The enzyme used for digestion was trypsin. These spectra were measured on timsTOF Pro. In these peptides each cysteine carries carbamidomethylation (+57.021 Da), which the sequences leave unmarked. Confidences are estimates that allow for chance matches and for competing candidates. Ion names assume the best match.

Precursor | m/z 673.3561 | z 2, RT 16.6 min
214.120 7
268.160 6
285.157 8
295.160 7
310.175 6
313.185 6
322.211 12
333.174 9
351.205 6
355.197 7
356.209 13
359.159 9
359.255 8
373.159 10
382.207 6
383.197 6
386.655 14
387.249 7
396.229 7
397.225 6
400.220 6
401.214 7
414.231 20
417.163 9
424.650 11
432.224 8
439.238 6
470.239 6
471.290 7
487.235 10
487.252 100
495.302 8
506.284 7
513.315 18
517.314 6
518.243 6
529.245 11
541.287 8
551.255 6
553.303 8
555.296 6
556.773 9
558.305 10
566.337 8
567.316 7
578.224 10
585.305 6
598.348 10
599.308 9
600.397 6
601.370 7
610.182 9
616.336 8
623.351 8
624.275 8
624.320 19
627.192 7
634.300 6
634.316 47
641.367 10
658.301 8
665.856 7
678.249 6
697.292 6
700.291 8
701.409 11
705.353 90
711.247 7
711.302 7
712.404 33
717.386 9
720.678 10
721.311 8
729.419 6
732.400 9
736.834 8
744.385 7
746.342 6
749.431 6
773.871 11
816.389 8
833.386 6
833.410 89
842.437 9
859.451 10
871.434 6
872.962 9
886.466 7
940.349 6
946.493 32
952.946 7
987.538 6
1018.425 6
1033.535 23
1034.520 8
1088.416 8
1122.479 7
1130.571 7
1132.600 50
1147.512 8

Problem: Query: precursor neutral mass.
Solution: Mass (neutral) 1344.698 Da, computed as (m/z − 1.00728) × 2.

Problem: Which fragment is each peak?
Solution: 214.120 b2, 313.185 b3, 333.174 y3, 382.207 b4-H2O, 383.197 b4-NH3, 400.220 b4, 414.231 int(NVSL), 487.252 y5, 495.302 b5-H2O, 623.351 b6-H2O, 634.316 y6, 641.367 b6, 705.353 y7, 712.404 b7, 816.389 y8-NH3, 833.410 y8, 842.437 b8-NH3, 859.451 b8, 946.493 y9, 1033.535 y10, 1132.600 y11

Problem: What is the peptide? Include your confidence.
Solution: VNVSLQAFPGADK - 0.99

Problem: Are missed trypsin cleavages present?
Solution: There are none.

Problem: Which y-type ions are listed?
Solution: y3, y5, y6, y7, y8, y9, y10 and y11.

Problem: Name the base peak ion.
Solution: The peak at m/z 487.252 belongs to y5, i.e. the last 5 residues (PGADK), charge 1+.

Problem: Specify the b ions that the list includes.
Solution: b2, b3, b4, b6, b7 and b8.